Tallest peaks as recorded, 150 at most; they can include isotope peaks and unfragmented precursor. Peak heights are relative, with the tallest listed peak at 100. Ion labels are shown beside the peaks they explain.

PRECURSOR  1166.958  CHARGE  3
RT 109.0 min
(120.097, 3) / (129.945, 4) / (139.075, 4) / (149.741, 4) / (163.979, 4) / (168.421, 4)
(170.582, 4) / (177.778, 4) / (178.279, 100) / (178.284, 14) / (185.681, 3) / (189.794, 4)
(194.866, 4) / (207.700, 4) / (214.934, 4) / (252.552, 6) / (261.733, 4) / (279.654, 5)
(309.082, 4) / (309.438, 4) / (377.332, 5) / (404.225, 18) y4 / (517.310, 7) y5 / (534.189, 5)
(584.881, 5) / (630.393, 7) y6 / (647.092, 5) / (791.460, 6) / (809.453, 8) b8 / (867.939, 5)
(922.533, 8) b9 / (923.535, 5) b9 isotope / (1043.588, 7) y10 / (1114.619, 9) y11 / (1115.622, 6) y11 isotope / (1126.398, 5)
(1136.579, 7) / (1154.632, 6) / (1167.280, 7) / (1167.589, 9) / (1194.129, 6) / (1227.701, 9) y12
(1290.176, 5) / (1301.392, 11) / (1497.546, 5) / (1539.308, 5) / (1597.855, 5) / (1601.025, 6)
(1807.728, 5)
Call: VNPIQSAVISTGSFIADNPFNVIADQAVLIGTAR (prob. 60%)
Neutral mass: 3497.852 Da

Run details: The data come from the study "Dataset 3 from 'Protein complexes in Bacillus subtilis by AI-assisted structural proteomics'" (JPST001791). Origin (species): Bacillus subtilis subsp. subtilis str. 168. Sample conditions: strain: 168; material: cells, soluble proteome; treatment: in-cell crosslinking with DSSO; extract: crosslinked peptides enriched by cation exchange and size exclusion chromatography. The peptides result from digestion with trypsin. Analysis was carried out on Orbitrap Fusion Lumos.